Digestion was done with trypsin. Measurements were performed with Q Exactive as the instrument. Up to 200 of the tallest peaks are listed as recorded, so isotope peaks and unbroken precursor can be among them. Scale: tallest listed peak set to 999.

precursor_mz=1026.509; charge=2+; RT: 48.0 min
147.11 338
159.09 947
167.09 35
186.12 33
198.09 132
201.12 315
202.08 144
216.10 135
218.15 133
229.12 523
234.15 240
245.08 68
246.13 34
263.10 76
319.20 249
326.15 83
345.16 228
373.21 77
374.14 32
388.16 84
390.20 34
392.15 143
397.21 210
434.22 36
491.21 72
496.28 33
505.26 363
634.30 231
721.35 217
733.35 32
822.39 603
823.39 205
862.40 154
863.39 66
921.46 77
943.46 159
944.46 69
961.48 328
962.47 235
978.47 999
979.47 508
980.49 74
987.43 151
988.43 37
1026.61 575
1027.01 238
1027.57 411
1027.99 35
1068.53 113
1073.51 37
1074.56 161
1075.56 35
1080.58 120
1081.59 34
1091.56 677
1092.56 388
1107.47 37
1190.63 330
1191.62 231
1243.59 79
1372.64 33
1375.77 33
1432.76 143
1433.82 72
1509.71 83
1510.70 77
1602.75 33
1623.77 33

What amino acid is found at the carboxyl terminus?
Lysine (K)

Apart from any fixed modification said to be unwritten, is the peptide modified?
Negative.

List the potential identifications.
  VEFDEGGKVIGVTSEGETAK [confident]

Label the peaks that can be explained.
147.11: y1; 218.15: y2; 319.20: y3; 505.26: y5; 634.30: y6; 721.35: y7; 822.39: y8; 921.46: y9; 978.47: y10; 1091.56: y11; 1190.63: y12; 1375.77: y14; 1432.76: y15; 229.12: b2; 491.21: b4; 862.40: b8; 961.48: b9; 1074.56: b10; 943.46: b9-H2O; 201.12: a2; 186.12: GK internal; 245.08: DE internal; 263.10: FD internal; 374.14: EFD-H2O internal; 392.15: EFD internal; 823.39: y8 isotope; 944.46: b9-H2O isotope; 962.47: b9 isotope; 979.47: y10 isotope; 1075.56: b10 isotope; 1092.56: y11 isotope

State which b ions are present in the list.
b2, b4, b8, b9 and b10.